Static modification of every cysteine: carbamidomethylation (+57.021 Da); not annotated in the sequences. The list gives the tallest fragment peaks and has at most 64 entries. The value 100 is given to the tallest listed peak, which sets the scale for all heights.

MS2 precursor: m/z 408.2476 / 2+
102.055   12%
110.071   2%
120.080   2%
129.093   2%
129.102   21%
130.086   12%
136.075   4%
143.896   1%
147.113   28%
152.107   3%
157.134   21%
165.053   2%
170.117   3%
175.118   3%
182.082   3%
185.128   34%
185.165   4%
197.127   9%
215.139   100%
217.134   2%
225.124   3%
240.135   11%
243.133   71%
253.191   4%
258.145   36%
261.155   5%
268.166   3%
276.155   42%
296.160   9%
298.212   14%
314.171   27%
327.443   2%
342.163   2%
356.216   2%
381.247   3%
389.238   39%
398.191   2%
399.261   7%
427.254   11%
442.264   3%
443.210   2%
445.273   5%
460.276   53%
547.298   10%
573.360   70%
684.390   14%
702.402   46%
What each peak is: {"y1 +K": 147.113, "y2 +E": 276.155, "y3 +L": 389.238, "y4 +A": 460.276, "y5 +I": 573.360, "y6 +E": 702.402, "b2 +LE": 243.133, "b3 +I": 356.216, "b4 +A": 427.254, "y1-H2O": 129.102, "y1-NH3": 130.086, "y2-H2O": 258.145, "y4-H2O": 442.264, "y6-H2O": 684.390, "b2-H2O": 225.124, "a2": 215.139, "a4": 399.261, "internal-IA-CO": 157.134, "internal-IA": 185.128, "internal-EIA-H2O": 296.160, "internal-IAL": 298.212, "internal-EIA": 314.171, "E immonium": 102.055}
Putative IDs: {"LEIALEK": "probable", "IELALEK": "outside chance"}
These differ only by I and L, which have the same mass.
Mods: none
Calculated monoisotopic mass: 814.4800 Da
Mass error: +0.8 ppm
Bond coverage: 6 of 6
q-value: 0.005
Measured neutral mass: 814.481 Da
Order taken from the database: none

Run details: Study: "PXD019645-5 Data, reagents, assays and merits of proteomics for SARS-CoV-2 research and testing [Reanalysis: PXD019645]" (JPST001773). Digestion: trypsin. Instrument | Orbitrap Fusion Lumos.